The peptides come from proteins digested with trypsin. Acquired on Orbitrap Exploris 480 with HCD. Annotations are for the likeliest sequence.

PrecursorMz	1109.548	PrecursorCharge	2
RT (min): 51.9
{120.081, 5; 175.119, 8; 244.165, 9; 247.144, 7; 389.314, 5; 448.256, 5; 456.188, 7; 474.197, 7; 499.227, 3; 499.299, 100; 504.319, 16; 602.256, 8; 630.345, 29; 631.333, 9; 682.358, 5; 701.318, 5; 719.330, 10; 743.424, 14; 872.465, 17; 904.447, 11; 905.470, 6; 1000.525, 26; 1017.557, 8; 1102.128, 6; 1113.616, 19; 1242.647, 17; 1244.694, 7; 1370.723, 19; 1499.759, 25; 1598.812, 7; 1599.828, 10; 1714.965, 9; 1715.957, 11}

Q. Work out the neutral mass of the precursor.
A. In daltons, 2217.081, from (m/z − 1.00728) × 2.

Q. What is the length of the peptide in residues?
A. Length: 19 residues.

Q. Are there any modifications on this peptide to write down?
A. No, none to report.

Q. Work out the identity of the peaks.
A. 175.12 [y1 +R], 499.30 [y4 +PNL], 630.35 [y5 +M], 743.42 [y6 +L], 872.47 [y7 +E], 1000.53 [y8 +Q], 1113.62 [y9 +L], 1242.65 [y10 +E], 1370.72 [y11 +Q], 1499.76 [y12 +E], 1598.81 [y13 +V], 719.33 [b7], 474.20 [b5-H2O], 602.26 [b6-H2O], 701.32 [b7-H2O], 120.08 [F immonium], 1599.83 [y13 isotope]

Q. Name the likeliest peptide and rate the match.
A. GFGTEQVEQELQELMPNLR (0.99)

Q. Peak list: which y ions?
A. y1, y4, y5, y6, y7, y8, y9, y10, y11, y12 and y13.